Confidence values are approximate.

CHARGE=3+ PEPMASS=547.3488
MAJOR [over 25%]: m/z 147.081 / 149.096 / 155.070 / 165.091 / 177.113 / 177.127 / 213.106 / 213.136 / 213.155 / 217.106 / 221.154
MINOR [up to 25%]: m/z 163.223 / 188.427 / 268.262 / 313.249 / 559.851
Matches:
- LLLTLPRSVLIVM[Oxidation]R - low
Measured neutral mass: 1639.025 Da
Peaks accounted for: no ion series assigned

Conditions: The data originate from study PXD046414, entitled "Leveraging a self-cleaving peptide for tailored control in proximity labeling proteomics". In terms of species, the sample is from Homo sapiens. enzyme=trypsin. Instrument = Q Exactive HF. Multiply charged fragments may be listed at their singly charged m/z, since the data were charge-deconvoluted.